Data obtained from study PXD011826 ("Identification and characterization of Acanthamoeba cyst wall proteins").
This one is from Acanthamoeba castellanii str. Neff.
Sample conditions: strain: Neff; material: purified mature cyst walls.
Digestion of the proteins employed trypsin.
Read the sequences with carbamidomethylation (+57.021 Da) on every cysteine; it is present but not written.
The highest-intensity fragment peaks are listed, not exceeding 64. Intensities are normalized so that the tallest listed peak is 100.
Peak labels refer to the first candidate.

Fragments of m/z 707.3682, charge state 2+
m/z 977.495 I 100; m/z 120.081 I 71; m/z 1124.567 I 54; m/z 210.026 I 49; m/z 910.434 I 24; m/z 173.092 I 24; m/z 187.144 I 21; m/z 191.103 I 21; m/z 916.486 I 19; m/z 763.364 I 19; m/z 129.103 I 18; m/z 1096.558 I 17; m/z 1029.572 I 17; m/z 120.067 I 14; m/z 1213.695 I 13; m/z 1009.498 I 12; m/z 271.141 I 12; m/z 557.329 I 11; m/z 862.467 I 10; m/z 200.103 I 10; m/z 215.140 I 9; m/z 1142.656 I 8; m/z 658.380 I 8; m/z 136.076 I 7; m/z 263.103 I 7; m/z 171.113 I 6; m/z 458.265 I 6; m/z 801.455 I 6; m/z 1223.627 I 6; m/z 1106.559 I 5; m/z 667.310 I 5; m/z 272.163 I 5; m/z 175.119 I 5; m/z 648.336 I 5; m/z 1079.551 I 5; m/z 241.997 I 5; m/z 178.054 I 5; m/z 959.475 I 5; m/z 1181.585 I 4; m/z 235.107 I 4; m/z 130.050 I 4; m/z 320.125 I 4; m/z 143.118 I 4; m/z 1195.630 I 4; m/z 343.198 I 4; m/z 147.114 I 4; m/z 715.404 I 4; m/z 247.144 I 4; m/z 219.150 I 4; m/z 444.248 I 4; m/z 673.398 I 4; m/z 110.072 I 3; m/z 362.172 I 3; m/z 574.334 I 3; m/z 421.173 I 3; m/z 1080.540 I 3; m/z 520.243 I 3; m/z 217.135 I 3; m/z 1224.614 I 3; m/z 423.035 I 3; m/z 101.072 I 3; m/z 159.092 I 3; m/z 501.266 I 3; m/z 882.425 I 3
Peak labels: y1 (120.067), y2 (191.103), b2 (215.140), b4 (458.265), b5 (557.329), b6 (658.380), b7 (715.404), b8 (862.467), b9 (977.495), b10 (1124.567), b11 (1223.627), y2-H2O (173.092), y3-H2O (272.163), y11-H2O (1181.585), y12-NH3^2+ (648.336), b9-H2O (959.475), b10-H2O (1106.559), a2 (187.144), internal-VA-CO (143.118), internal-VA (171.113), internal-FV-CO (219.150), internal-FD-CO (235.107), internal-FV (247.144), internal-FD (263.103), internal-GFD (320.125), internal-KDV (343.198), internal-DFV (362.172), internal-TGFD (421.173), internal-KDVT (444.248), imm(F) (120.081)
Sequences that fit:
- TIKDVTGFDFVAT (prob. 0.99)
Modifications: none | Molecular formula: C65H100N14O21 | Theoretical neutral mass: 1412.7187 Da | Mass error: +2.2 ppm | Matched intensity: 58% | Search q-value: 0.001 | Protein: Choice-of-anchor A domain-containing protein (ACA1_164810, L8GRM4) | Position in protein: 392-404 | Protein's organism: Acanthamoeba castellanii | Neutral mass: 1412.722 Da